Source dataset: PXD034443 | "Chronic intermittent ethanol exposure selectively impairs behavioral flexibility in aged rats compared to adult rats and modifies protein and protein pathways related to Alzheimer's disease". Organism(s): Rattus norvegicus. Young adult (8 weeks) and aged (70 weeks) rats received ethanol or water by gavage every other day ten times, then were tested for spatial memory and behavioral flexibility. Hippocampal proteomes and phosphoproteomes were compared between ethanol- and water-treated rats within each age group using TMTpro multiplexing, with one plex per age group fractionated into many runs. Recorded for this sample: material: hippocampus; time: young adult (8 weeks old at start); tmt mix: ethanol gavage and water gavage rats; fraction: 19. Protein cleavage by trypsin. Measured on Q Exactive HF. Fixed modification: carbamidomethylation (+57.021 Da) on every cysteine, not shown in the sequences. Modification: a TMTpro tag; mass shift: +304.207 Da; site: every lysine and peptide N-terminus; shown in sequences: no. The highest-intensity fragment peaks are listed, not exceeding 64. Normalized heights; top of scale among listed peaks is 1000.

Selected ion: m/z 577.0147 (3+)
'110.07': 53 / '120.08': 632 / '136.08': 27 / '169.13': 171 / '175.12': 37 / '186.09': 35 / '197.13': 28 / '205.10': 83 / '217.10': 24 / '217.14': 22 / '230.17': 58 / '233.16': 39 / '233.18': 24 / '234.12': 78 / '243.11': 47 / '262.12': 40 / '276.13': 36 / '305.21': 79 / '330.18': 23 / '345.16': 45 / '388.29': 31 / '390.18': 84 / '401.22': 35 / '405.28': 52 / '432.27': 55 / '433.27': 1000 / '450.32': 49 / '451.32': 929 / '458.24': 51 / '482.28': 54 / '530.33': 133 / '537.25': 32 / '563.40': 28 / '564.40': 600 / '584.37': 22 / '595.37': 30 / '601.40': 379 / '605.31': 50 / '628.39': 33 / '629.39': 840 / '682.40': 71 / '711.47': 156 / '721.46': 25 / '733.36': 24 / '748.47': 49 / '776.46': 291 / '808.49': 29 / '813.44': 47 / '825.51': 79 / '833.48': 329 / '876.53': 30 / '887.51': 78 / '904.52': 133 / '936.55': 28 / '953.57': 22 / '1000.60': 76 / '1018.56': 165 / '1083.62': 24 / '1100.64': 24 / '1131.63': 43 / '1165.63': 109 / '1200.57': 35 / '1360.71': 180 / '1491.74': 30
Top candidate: QPVFGANFIK (0.99)
Calculated monoisotopic mass: 1728.0220 Da
Mass error: +0.2 ppm
Matched intensity: 83%
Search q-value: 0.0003
Protein: WW domain-binding protein 2 (Wbp2, Q8R478)
Location: 84-93
Labelled peaks:
  120.08 imm(F)
  169.13 internal-PV-CO
  186.09 internal-AN
  197.13 internal-PV
  205.10 internal-FG
  234.12 internal-NF-CO
  243.11 internal-GAN
  262.12 internal-NF
  276.13 internal-FGA
  305.21 cleaved tag
  390.18 internal-FGAN
  401.22 internal-PVFG
  405.28 a1
  433.27 b1
  451.32 y1
  530.33 b2
  564.40 y2
  601.40 a3
  629.39 b3
  711.47 y3
  748.47 a4
  776.46 b4
  808.49 y4-NH3
  825.51 y4
  833.48 b5
  876.53 a6
  904.52 b6
  936.55 y6-NH3
  953.57 y6
  1018.56 b7
  1083.62 y7-NH3
  1100.64 y7
  1165.63 b8